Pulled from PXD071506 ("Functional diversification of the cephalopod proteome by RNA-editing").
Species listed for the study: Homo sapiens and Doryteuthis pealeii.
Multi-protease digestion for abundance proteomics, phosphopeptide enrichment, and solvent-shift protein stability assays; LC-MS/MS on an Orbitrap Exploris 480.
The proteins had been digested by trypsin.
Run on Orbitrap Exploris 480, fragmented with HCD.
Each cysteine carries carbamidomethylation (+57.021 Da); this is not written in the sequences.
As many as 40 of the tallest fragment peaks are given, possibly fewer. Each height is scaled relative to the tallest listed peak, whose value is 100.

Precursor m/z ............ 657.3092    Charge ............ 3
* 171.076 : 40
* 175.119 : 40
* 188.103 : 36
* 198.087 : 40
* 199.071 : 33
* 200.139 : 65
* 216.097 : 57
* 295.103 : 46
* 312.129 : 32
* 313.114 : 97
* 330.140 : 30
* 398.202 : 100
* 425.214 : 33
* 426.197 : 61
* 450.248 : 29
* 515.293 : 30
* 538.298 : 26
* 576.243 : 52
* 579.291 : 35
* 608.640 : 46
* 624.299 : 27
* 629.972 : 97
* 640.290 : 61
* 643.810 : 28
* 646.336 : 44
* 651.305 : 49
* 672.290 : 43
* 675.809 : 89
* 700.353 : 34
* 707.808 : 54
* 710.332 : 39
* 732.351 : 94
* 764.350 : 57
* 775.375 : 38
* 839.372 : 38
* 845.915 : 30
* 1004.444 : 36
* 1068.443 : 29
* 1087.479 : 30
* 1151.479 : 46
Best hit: QSNILAKM(+15.99)NDEMEKM(+15.99)R
Estimated confidence: 99%
Modifications: oxidation on M8 and oxidation on M15
Assigned peaks:
* 171.076 : 40 ?
* 175.119 : 40 y1+
* 188.103 : 36 a2+
* 198.087 : 40 b2-H2O+
* 199.071 : 33 b2-NH3+
* 200.139 : 65 internal AK
* 216.097 : 57 b2+
* 295.103 : 46 ?
* 312.129 : 32 b3-H2O+
* 313.114 : 97 b3-NH3+
* 330.140 : 30 b3+
* 398.202 : 100 ?
* 425.214 : 33 b4-H2O+
* 426.197 : 61 b4-NH3+
* 450.248 : 29 y3+
* 515.293 : 30 y4-CH4SO+
* 538.298 : 26 b5-H2O+
* 576.243 : 52 ?
* 579.291 : 35 y4+
* 608.640 : 46 ?
* 624.299 : 27 ?
* 629.972 : 97 ?
* 640.290 : 61 y10-CH4SO++
* 643.810 : 28 ?
* 646.336 : 44 y5-CH4SO+
* 651.305 : 49 p-H2O+++
* 672.290 : 43 y10++
* 675.809 : 89 y11-CH4SO++
* 700.353 : 34 ?
* 707.808 : 54 y11++
* 710.332 : 39 y5+
* 732.351 : 94 y12-CH4SO++
* 764.350 : 57 y12++
* 775.375 : 38 y6-CH4SO+
* 839.372 : 38 y6+
* 845.915 : 30 ?
* 1004.444 : 36 y8-CH4SO+
* 1068.443 : 29 y8+
* 1087.479 : 30 ?
* 1151.479 : 46 y9-CH4SO+